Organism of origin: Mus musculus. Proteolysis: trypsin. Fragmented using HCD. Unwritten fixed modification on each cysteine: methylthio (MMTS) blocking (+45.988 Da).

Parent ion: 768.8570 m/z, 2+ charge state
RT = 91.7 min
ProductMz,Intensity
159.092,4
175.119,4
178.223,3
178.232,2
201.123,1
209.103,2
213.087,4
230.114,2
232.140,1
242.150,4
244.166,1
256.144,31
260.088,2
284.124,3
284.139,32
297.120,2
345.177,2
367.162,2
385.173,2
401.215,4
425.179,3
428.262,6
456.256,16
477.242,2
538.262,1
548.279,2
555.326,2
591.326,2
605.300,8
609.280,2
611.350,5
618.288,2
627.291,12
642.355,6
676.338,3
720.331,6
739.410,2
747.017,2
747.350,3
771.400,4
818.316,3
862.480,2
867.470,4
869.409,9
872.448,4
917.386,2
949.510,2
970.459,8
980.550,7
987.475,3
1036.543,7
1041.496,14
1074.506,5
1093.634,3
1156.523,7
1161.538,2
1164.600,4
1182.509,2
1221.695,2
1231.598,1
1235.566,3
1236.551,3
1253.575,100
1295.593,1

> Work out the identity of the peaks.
{"1253.575": "y13", "284.139": "b2", "256.144": "a2", "1041.496": "y11", "627.291": "y13++", "869.409": "y9", "605.300": "y7", "970.459": "y10", "1156.523": "y12", "720.331": "y14++", "159.092": "imm. W", "175.119": "y1", "213.087": "internal-PD", "284.124": "internal-PDA", "1236.551": "y13-NH3", "1235.566": "y13-H2O", "548.279": "y6", "477.242": "y5", "618.288": "y13-H2O++", "385.173": "internal-PDAT"}

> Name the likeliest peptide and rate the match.
PWPDATTYGAGSASR, firm